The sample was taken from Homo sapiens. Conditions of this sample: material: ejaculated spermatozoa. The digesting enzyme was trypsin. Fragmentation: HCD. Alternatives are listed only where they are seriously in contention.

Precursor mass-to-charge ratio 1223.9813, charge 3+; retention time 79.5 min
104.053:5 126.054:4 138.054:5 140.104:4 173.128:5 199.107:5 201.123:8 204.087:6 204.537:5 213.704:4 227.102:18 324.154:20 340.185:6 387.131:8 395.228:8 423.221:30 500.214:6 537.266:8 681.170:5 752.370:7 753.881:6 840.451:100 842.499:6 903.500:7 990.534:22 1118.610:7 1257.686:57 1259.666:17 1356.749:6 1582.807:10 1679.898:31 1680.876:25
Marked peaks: 537.266: y5, 903.500: y9, 990.534: y10 +S, 1257.686: y13 +PGL, 1356.749: y14 +V, 1679.898: y17 +PPE, 840.451: y17++, 201.123: b2 +TV, 842.499: b8, 752.370: b13++, 1259.666: b11-H2O, 173.128: a2, 199.107: internal-PE-CO, 227.102: internal-PE, 324.154: internal-PPE, 340.185: internal-PEL, 387.131: internal-C(+57.02)PE, 423.221: internal-PPEV, 500.214: internal-C(+57.02)PEL, 104.053: immonium M
Sequence: TVTLGKELFQC(+57.02)PELLFNPPEVPGLSPVGLSTMAK
Estimated confidence: good
PTMs: carbamidomethylation on C11
Calculated monoisotopic mass: 3668.9198 Da
Bond coverage: 9 of 33
Species: Homo sapiens
Stretches of unproven order: T1-V2, T3-L8, F9-E13, L14-N17, P18-E20, P22-L24, P26-L29, S30-K34